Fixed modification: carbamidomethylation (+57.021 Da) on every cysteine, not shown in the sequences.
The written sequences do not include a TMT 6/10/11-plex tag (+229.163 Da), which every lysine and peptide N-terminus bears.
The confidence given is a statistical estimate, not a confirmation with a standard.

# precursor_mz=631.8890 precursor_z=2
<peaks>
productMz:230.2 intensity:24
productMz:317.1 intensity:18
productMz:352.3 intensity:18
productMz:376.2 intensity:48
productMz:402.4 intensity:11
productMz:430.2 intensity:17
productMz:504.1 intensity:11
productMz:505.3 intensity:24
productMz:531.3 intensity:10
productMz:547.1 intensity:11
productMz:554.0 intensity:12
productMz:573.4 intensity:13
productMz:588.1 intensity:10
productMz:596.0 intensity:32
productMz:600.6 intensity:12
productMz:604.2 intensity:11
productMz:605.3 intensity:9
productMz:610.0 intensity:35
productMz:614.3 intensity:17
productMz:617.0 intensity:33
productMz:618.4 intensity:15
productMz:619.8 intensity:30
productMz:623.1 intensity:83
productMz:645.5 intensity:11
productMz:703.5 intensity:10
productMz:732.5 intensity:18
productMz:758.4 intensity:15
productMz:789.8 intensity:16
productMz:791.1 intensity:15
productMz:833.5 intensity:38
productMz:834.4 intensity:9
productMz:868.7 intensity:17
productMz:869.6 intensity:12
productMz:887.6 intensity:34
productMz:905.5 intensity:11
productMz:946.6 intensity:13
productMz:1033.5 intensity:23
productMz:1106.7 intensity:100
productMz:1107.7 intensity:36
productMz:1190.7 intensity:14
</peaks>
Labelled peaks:
376.2 → y1 +K
505.3 → y2 +E
618.4 → y3 +L
732.5 → y4 +N
833.5 → y5 +T
946.6 → y6 +I
317.1 → b1 +S
430.2 → b2 +I
531.3 → b3 +T
645.5 → b4 +N
758.4 → b5 +L
887.6 → b6 +E
402.4 → a2
623.1 → p-H2O++
834.4 → y5 13C
Best candidate: SITNLEK
How sure: uncertain
Other candidates: SLTNLEK, uncertain
Precursor neutral mass: 1261.763 Da

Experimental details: The analysed material came from Mus musculus. The digestion used trypsin. Precursors were fragmented using CID; instrument: Orbitrap Fusion Lumos. Fragment masses are of low resolution, good to about 0.5 m/z.